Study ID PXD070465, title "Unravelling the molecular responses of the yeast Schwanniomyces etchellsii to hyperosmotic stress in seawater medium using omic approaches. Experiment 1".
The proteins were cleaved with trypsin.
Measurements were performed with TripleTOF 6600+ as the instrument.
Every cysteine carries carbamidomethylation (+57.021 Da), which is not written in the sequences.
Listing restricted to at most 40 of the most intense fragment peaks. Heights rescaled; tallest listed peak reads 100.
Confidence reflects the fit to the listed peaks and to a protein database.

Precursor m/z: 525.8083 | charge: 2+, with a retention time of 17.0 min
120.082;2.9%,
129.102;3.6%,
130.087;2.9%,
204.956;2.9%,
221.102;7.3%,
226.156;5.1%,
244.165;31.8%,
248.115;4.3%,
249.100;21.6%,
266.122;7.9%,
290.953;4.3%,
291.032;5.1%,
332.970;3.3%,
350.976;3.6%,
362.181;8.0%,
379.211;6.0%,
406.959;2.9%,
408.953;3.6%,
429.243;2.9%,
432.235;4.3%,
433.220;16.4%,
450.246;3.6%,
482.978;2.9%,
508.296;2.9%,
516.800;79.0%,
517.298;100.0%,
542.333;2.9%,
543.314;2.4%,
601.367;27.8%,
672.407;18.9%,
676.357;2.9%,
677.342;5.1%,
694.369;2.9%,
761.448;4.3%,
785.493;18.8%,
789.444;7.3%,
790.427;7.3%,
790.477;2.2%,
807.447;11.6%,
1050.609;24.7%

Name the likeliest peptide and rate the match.
QHLAPFLPK - 99%

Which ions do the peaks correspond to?
244.165: y2
601.367: y5
672.407: y6
785.493: y7
266.122: b2
379.211: b3
450.246: b4
694.369: b6
807.447: b7
129.102: y1-H2O
130.087: y1-NH3
226.156: y2-H2O
248.115: b2-H2O
249.100: b2-NH3
362.181: b3-NH3
432.235: b4-H2O
433.220: b4-NH3
676.357: b6-H2O
677.342: b6-NH3
789.444: b7-H2O
790.427: b7-NH3
516.800: p-H2O(2+)
517.298: p-NH3(2+)
1050.609: p
120.082: immonium F

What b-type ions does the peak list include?
b2, b3, b4, b6 and b7.